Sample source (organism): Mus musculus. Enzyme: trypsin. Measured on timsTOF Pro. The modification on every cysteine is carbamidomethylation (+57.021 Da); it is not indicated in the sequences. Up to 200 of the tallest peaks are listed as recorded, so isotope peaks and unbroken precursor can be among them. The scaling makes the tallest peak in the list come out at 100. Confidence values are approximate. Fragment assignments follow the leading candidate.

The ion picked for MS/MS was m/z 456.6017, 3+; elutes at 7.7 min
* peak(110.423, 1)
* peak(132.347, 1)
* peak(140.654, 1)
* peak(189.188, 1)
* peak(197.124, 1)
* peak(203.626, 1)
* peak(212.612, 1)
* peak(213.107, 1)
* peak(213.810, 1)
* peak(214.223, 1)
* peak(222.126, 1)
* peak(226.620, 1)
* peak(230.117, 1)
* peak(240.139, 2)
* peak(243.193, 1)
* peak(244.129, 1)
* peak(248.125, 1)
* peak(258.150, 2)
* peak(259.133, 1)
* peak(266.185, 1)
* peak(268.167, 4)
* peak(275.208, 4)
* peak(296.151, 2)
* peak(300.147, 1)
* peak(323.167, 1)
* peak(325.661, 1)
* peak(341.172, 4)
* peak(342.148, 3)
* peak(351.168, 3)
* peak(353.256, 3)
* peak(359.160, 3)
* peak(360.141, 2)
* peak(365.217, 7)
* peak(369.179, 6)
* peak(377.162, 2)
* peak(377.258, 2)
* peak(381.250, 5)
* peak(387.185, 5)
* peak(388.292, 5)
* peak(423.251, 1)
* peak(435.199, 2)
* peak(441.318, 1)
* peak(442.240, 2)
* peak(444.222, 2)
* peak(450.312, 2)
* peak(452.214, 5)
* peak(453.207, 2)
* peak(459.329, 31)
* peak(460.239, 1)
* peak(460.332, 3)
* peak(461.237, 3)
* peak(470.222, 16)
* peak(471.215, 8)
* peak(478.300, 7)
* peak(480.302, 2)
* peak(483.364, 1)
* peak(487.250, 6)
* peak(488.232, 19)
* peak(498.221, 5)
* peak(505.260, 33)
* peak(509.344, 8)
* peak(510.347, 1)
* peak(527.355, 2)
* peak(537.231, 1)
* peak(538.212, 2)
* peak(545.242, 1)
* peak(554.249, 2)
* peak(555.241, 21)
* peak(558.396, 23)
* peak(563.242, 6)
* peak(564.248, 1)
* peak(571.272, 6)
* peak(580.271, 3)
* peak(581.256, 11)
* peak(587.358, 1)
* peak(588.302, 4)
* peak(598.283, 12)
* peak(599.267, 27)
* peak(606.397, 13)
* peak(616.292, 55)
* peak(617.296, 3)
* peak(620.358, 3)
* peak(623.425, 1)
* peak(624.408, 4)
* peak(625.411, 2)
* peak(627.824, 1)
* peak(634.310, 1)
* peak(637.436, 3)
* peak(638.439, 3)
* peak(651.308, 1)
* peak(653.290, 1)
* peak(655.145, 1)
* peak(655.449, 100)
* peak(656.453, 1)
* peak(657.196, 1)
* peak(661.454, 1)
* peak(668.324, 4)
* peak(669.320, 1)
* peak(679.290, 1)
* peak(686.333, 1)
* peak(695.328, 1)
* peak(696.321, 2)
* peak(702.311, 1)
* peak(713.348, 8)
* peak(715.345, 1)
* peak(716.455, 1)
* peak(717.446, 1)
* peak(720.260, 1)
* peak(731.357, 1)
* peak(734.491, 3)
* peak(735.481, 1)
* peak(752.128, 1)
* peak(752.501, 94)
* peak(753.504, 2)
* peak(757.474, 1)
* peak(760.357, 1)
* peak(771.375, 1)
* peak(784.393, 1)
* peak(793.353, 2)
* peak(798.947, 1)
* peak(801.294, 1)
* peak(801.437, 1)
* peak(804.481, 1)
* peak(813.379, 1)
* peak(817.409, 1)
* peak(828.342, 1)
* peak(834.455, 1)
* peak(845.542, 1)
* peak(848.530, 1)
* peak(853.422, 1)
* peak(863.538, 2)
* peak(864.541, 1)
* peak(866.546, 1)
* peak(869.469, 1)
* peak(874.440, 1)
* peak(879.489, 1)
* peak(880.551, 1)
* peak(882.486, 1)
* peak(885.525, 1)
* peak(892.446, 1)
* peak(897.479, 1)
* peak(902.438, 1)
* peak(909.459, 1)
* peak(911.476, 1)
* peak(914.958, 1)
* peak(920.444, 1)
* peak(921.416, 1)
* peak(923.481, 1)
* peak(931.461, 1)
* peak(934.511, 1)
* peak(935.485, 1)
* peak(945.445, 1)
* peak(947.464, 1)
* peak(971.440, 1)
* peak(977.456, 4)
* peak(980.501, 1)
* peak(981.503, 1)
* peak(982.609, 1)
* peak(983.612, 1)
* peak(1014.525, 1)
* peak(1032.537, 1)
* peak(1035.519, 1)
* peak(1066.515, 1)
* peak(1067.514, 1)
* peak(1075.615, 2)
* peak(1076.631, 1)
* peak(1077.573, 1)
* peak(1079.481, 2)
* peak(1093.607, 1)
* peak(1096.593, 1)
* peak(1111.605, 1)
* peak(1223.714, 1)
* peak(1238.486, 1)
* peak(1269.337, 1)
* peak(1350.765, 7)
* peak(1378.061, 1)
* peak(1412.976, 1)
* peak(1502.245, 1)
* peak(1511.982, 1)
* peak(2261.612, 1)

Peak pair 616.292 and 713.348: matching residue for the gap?
For a gap of 97.056, the match is proline (P), with residue mass 97.053.

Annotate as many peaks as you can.
275.208: y2 +KK, 388.292: y3 +L, 459.329: y4 +A, 558.396: y5 +V, 655.449: y6 +P, 752.501: y7 +P, 880.551: y8 +Q, 620.358: y11^2 +EET, 387.185: b3 +KEE, 488.232: b4 +T, 616.292: b5 +Q, 713.348: b6 +P, 909.459: b8 +PV, 980.501: b9 +A, 441.318: y4-H2O, 735.481: y7-NH3, 863.538: y8-NH3, 369.179: b3-H2O, 470.222: b4-H2O, 598.283: b5-H2O, 599.267: b5-NH3, 695.328: b6-H2O, 696.321: b6-NH3, 892.446: b8-NH3, 460.239: a4, 588.302: a5, 268.167: int PVA, 360.141: int EET, 365.217: int PPVA, 381.250: int PVAL, 478.300: int PPVAL, 509.344: int PVALK, 606.397: int PPVALK, 460.332: y4 iso1, 510.347: int PVALK iso1, 617.296: b5 iso1, 656.453: y6 iso1, 753.504: y7 iso1, 864.541: y8-NH3 iso1, 981.503: b9 iso1

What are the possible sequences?
KEETQPPVALKK
Certainty: 99%

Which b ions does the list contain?
b3, b4, b5, b6, b8 and b9.